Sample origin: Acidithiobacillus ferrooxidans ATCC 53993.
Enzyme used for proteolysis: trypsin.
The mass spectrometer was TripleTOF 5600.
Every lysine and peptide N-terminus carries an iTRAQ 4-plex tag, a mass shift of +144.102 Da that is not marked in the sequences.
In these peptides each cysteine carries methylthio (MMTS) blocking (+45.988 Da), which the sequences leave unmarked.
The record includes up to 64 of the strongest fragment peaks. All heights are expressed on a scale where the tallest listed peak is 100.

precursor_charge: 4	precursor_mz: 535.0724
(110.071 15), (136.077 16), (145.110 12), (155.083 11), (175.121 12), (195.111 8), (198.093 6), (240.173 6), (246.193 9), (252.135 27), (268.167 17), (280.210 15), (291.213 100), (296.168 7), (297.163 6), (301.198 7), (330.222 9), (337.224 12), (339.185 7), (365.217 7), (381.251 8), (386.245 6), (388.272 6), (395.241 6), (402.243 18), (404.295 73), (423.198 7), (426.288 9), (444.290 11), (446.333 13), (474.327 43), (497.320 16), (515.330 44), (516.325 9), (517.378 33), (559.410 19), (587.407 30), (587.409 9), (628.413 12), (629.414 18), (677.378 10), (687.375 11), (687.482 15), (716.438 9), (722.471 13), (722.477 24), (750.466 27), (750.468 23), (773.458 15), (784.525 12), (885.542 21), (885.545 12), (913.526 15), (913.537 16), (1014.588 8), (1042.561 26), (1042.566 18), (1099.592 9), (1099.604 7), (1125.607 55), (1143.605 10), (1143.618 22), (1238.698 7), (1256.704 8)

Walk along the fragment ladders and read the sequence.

Converting the precursor at m/z 535.0724 (4+) to neutral mass gives 2136.260 Da.

y-ion ladder, read starting at the C-terminus, from H2O plus a proton (19.018):
y1 291.213: +272.195 = K(+144.10)
y2 404.295: +113.082 = L/I
y3 517.378: +113.083 = L/I
y5 687.482: +170.104 = a mass that would fit A + V, or G + L/I
y6 784.525: +97.043 = P
What is left from the last y ion to MH+: 1352.74 = a stretch that the mass alone does not identify

b ladder, read from the N-terminal end, beginning with a proton (1.007):
b2 474.327: +473.320 = a mass that would fit G + K(+144.10), after taking off the terminal +144.10
b3 587.409: +113.082 = L/I
b4 750.468: +163.059 = Y
b5 913.537: +163.069 = Y
b6 1042.566: +129.029 = E
b7 1143.618: +101.052 = T
b8 1256.704: +113.086 = L/I

Given the precursor mass, the b ion at 1256.704 and the y ion at 784.525 break bonds that are 97.05 apart: P

So far the sequence reads <473.320>LYYETLPP<170.104>LLK, with masses in place of the unread parts. Leu and Ile weigh the same, so both are written L.

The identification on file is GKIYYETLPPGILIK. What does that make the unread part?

473.320 = [iTRAQ4plex]-GK[iTRAQ4plex] (calculated 473.321)
170.104 = GI (calculated 170.106)
The peptide's calculated mass is 2136.292 Da.

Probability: 0.99
Peak labels:
291.21 y1
404.30 y2
517.38 y3
687.48 y5
784.53 y6
474.33 b2
587.41 b3
750.47 b4
913.54 b5
1042.57 b6
1143.62 b7
1256.70 b8
677.38 b9^2
1125.61 b7-18
1238.70 b8-18
446.33 a2
559.41 a3
722.47 a4
885.54 a5
195.11 internal-PP
252.14 internal-PPG
365.22 internal-LPPG
136.08 immonium Y
145.11 tag ion